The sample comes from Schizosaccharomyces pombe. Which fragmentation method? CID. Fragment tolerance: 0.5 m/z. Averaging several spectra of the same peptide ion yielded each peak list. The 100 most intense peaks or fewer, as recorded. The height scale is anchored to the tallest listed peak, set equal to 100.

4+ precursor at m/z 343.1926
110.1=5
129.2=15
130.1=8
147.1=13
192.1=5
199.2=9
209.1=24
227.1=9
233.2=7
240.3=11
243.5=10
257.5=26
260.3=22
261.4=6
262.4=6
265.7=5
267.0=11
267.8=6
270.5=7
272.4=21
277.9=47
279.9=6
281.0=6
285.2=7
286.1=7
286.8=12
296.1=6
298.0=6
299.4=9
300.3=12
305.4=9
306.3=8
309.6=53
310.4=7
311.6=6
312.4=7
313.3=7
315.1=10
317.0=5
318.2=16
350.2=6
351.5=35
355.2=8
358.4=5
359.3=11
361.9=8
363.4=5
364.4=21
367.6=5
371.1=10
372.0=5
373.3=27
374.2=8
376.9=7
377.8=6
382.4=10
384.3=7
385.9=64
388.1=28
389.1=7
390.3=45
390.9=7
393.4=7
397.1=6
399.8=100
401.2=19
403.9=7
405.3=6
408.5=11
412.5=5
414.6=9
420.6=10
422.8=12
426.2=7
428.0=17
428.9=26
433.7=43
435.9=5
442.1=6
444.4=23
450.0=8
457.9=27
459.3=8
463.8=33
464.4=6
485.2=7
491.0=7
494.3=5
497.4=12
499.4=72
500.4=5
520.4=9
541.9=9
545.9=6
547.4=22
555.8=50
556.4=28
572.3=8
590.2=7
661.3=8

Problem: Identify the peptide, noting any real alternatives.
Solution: AHAPHFHQALLK, 99%

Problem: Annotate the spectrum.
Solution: [(399.8, "b7++"), (499.4, "b9++"), (309.6, "b8+++"), (555.8, "b10++"), (433.7, "y11+++"), (463.8, "b8++"), (373.3, "y3+"), (428.9, "y7++"), (209.1, "b2+"), (444.4, "y4+"), (260.3, "y2+"), (147.1, "y1+"), (497.4, "y8++"), (359.3, "b4-H2O+"), (661.3, "b6+"), (374.2, "y3+ M+1"), (110.1, "imm H")]

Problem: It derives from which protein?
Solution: Calnexin-independence factor 1 (cif1, O59792), residues 192 to 203.

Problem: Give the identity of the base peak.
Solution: m/z 399.8 is assigned as b7++, that is, the first 7 residues (AHAPHFH), charge 2+.